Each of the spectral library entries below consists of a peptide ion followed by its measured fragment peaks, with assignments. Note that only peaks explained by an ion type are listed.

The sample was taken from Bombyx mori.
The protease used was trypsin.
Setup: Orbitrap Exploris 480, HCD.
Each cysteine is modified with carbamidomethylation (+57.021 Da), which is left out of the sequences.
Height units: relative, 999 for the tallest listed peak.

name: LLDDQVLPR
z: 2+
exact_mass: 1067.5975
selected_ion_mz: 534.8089
peak_mz: [175.1191, 199.1808, 201.1236, 227.1755, 229.1184, 255.1455, 272.1721, 342.2051, 359.1208, 385.2564, 484.3245, 612.3852, 727.4108, 842.4378, 955.5234]
intensity: [306, 772, 215, 178, 223, 142, 301, 83, 92, 166, 166, 312, 438, 999, 229]
ion: ["y1", "a2", "int LD-CO", "b2", "int LD", "y2-NH3", "y2", "b3", "int DDQ", "y3", "y4", "y5", "y6", "y7", "y8"]
Confidence: almost certain

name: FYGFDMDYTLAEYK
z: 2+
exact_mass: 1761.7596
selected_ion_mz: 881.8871
peak_mz: [177.1026, 205.0977, 221.0923, 235.1079, 263.1029, 283.1444, 310.1767, 311.1394, 320.1243, 362.1039, 368.1609, 421.2077, 439.2199, 483.1889, 510.2573, 623.3447, 724.3899, 887.4520, 1002.4771, 1133.5204, 1248.5492, 1395.6182, 1452.6422, 1453.6412]
intensity: [100, 48, 58, 60, 39, 999, 196, 257, 87, 36, 253, 75, 80, 61, 201, 111, 121, 123, 136, 105, 153, 53, 199, 200]
ion: ["int GF-CO", "int GF", "int YG", "int FD-CO", "int FD", "a2", "y2", "b2", "int GFD", "int DMD", "b3", "y3-H2O", "y3", "int YGFD", "y4", "y5", "y6", "y7", "y8", "y9", "y10", "y11", "y12", "y12 M+1"]
Confidence: almost certain

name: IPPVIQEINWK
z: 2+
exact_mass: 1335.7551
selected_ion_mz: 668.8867
peak_mz: [147.1129, 159.0919, 169.1341, 183.1494, 197.1288, 211.1443, 215.1394, 243.1328, 294.1815, 333.1937, 407.2672, 447.2369, 560.3199, 563.8174, 567.3151, 612.3436, 680.3986, 689.3645, 777.4560, 817.4196, 930.5043, 1029.5786, 1126.6265]
intensity: [227, 321, 182, 468, 188, 323, 118, 104, 142, 110, 84, 136, 104, 189, 138, 999, 81, 104, 92, 143, 232, 113, 738]
ion: ["y1", "W immonium", "int PV-CO", "a2", "int PV", "b2", "int EI-CO", "int EI", "int PPV", "y2", "b4", "y3", "y4", "y9(2+)", "int PVIQE", "y10(2+)", "int PVIQEI", "y5", "b7", "y6", "y7", "y8", "y9"]
Confidence: almost certain

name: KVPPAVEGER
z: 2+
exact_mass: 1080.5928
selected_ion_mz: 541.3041
peak_mz: [141.1022, 169.0968, 169.1337, 175.1191, 195.1126, 197.1289, 210.1606, 228.1710, 361.1845, 365.2168, 379.1960, 427.7225, 490.2248, 589.2944, 660.3336, 757.3847, 836.4260, 837.4133, 854.4378, 953.5023]
intensity: [21, 32, 68, 62, 22, 28, 29, 30, 45, 16, 320, 999, 38, 61, 98, 377, 13, 21, 443, 28]
ion: ["int PA-CO", "int PA", "int VP-CO", "y1", "int PP", "int VP", "b2-H2O", "b2", "y3", "int VPPA", "y7(2+)", "y8(2+)", "y4", "y5", "y6", "y7", "y8-H2O", "y8-NH3", "y8", "y9"]
Confidence: almost certain